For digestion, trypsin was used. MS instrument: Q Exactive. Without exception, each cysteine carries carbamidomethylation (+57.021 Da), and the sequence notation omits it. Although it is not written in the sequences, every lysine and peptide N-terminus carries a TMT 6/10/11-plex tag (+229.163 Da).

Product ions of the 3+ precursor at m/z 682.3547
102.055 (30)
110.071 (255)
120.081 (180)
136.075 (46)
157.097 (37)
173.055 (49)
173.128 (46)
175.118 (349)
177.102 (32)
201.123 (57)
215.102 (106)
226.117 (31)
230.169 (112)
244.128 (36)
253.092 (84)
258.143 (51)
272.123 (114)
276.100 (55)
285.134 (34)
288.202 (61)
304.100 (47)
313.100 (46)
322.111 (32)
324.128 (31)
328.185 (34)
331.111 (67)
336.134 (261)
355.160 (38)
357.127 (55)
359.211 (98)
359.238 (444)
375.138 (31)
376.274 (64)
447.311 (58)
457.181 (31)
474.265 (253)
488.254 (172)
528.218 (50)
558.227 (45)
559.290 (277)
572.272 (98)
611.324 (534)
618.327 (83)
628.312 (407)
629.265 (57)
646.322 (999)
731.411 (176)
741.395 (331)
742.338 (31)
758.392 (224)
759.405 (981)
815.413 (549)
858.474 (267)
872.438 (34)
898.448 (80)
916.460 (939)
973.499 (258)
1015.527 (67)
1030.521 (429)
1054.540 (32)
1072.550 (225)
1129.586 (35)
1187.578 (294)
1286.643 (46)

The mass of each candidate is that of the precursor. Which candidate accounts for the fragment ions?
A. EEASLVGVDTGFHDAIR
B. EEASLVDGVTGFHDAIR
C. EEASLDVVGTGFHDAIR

B, i.e. EEASLVDGVTGFHDAIR.

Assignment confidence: almost certain, 99%
Peaks accounted for: immonium E 102.055, immonium H 110.071, immonium F 120.081, GV internal 157.097, DG internal 173.055, SL-CO internal 173.128, y1 175.118, SL internal 201.123, VD internal 215.102, intact tag 230.169, HD internal 253.092, GVT internal 258.143, VDG internal 272.123, FH internal 285.134, y2 288.202, HDA internal 324.128, LVD internal 328.185, b1 359.211, y3 359.238, GFHD internal 457.181, y4 474.265, b2 488.254, b3 559.290, y5 611.324, a4 618.327, b4-H2O 628.312, b4 646.322, a5 731.411, b5-H2O 741.395, y6 758.392, b5 759.405, y7 815.413, b6 858.474, y8-H2O 898.448, y8 916.460, b7 973.499, y9 1015.527, b8 1030.521, y10-H2O 1054.540, y10 1072.550, b9 1129.586, y11 1187.578, y12 1286.643